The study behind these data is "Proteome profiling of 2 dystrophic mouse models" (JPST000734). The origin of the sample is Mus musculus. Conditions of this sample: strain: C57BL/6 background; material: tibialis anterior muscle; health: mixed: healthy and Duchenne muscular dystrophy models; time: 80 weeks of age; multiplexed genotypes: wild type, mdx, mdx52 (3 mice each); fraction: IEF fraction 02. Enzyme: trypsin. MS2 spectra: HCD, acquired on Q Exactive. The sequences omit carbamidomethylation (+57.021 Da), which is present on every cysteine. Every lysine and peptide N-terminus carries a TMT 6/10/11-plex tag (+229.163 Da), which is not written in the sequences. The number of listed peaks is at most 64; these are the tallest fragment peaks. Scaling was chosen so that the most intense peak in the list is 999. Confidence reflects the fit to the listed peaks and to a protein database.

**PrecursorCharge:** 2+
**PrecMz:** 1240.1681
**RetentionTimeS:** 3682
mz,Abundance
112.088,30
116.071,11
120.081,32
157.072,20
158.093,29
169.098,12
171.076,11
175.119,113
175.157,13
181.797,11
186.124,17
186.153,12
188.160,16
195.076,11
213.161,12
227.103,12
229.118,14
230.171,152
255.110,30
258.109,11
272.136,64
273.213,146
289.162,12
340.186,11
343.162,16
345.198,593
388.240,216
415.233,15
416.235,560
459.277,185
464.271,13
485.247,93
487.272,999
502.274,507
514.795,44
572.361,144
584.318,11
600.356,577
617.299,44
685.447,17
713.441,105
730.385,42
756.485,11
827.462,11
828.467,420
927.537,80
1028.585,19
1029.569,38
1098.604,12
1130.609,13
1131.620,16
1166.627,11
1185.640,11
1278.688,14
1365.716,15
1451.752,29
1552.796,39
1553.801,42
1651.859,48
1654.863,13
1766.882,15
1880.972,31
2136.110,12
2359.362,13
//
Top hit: DAAIIDVTSSFTSLVLDNVNR - secure, 99%
Formula: C105[13C]4H180N27[15N]O37
Mass error: +1.9 ppm
Matched intensity: 90%
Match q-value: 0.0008
Measured neutral mass: 2478.322 Da
Order not fixed by the main ion series: S9-F11, S13-V15, N18-V19
Peak identities:
y1: 175.119
y2: 289.162
y4: 502.274
y5: 617.299
y6: 730.385
y9: 1029.569
y10: 1130.609
y13: 1451.752
y14: 1552.796
y15: 1651.859
y16: 1766.882
b1: 345.198
b2: 416.235
b3: 487.272
b4: 600.356
b5: 713.441
b6: 828.467
b7: 927.537
b8: 1028.585
y1-NH3: 158.093
y2-NH3: 272.136
y4-NH3: 485.247
a2: 388.240
a3: 459.277
a4: 572.361
a5: 685.447
int. LV: 213.161
int. ID: 229.118
int. LDN: 343.162
immonium R-NH3: 112.088
immonium F: 120.081
intact tag: 230.171
y10+i: 1131.620
y14+i: 1553.801